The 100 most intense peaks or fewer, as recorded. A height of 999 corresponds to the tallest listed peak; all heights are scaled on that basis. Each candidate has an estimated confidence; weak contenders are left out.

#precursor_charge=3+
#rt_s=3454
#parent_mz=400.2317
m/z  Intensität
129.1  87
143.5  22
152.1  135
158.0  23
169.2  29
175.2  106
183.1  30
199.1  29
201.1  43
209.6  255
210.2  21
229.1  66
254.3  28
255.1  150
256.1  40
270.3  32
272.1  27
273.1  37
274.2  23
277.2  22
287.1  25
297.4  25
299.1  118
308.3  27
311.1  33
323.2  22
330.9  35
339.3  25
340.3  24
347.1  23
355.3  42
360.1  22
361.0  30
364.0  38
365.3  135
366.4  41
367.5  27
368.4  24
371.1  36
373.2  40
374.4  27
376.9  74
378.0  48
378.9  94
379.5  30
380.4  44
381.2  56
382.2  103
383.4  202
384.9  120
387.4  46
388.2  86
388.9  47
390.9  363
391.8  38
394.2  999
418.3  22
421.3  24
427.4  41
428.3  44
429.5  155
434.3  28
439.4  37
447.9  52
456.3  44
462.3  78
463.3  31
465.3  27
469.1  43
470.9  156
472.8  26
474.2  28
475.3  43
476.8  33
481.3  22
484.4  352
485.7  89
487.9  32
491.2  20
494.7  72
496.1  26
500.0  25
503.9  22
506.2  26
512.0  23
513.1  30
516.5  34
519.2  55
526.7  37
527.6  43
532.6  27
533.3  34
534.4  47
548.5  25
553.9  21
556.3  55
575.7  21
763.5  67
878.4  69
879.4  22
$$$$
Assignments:
ion	m/z
p-H2O+++	394.2
b(7)++	390.9
y(3)++	209.6
y(7)++	429.5
y(2)++	152.1
y(6)++	365.3
b(7)-H2O++	382.2
y(8)++	485.7
y(1)-H2O	129.1
b(2)	229.1
y(4)	533.3
y(3)	418.3
Best candidate: EVLKPVDDRK
Reliability: very strong, 98%
Competing matches: none
Monoisotopic mass: 1197.6717 Da | Intensity explained: 37% | Backbone bonds with an ion: 6 of 9 | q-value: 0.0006 | Taxon: Pisum sativum | Precursor neutral mass: 1197.673 Da | Order not fixed by the main ion series: E1-V2, P5-V6, R9-K10

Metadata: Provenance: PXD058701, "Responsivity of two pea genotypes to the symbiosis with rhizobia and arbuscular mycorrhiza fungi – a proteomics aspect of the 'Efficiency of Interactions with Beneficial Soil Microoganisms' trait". Sample source (organism): Lathyrus oleraceus. The study compares root proteome responses of a highly symbiotically responsive pea genotype (k-8274) and a low-responsive genotype (k-3358) grown in non-sterile soil. Plants were left uninoculated, given mineral nitrogen, inoculated with rhizobia, or co-inoculated with rhizobia and arbuscular mycorrhizal fungi, and roots were harvested after four weeks. This deposit holds only a subset of runs (control and rhizobia plus AMF). Conditions of this sample: strain: k-3358 (low responsive); material: root; treatment: Rhizobium leguminosarum bv. viciae RCAM 1026 + arbuscular mycorrhizal fungi; time: 4 weeks growth; medium: non-sterile soil. Protease: trypsin. Spectra were acquired by CID fragmentation; the instrument was LTQ Orbitrap. Low-resolution MS/MS; allow 0.5 m/z on fragment masses.